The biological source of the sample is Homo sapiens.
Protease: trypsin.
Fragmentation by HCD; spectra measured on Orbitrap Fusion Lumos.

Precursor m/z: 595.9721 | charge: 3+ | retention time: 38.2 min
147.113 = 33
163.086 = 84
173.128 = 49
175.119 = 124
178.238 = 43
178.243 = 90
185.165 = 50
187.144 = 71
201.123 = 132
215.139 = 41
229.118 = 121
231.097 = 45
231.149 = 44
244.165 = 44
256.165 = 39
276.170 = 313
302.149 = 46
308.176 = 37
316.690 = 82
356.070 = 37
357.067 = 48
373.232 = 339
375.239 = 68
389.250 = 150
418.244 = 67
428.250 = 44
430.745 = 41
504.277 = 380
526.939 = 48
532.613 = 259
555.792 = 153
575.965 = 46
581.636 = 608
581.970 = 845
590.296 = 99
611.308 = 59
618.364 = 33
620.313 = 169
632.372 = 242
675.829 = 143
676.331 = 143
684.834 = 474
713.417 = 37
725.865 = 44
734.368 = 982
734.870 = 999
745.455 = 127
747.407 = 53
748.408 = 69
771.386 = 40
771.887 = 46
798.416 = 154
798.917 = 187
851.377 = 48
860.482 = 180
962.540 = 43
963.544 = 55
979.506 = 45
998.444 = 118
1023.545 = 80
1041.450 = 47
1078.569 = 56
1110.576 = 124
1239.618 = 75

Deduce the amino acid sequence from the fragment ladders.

With m/z 595.9721 and charge 3+, the precursor has a neutral mass of 1784.894 Da.

The y ladder begins at 19.018 (water plus a proton) and is read from the C-terminus:
y1 175.119: +156.101 = R
y3 389.250: +214.131 = a gap that fits L/I + T (order open)
y4 504.277: +115.027 = D
y5 632.372: +128.095 = K
y6 745.455: +113.083 = L/I
y7 860.482: +115.027 = D
y8 1023.545: +163.063 = Y
y9 1110.576: +87.031 = S
y10 1239.618: +129.042 = E
What remains between the final y ion and the whole peptide (MH+)? 546.28 = an unread stretch

b series read N-terminus first; origin at a proton (1.007):
b? 418.244: +417.237 = an unread stretch
b? 676.331: +258.087 = perhaps E + E
b? 1041.450: +365.119 = an unread stretch

The complement of y 1239.618 lies 129.05 from b 418.244: E

Together the steps give {417.237}EESYDLKD{214.131}R, with each open stretch written as its mass. L stands for leucine or isoleucine, which have the same mass.

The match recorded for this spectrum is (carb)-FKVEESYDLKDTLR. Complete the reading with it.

417.237 = (carb)-FKV (calculated 417.238)
214.131 = TL (calculated 214.132)
Its calculated mass is 1784.894 Da, and the precursor gives 1784.894.

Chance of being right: 85%
Interpreted peaks:
  175.119 y1
  389.250 y3
  504.277 y4
  632.372 y5
  316.690 y5²⁺
  745.455 y6
  373.232 y6²⁺
  860.482 y7
  430.745 y7²⁺
  1023.545 y8
  1110.576 y9
  555.792 y9²⁺
  1239.618 y10
  620.313 y10²⁺
  684.834 y11²⁺
  734.368 y12²⁺
  798.416 y13²⁺
  532.613 y13³⁺
  418.244 b3
  676.331 b5
  1041.450 b8
  308.176 y5-NH3²⁺
  611.308 y10-H2O²⁺
  675.829 y11-H2O²⁺
  302.149 b2-NH3
  163.086 a1
  590.296 prec-NH3³⁺
  187.144 int(TL-CO)
  201.123 int(VE-CO)
  215.139 int(TL)
  229.118 int(VE)
  734.870 y12²⁺ isotope
  798.917 y13²⁺ isotope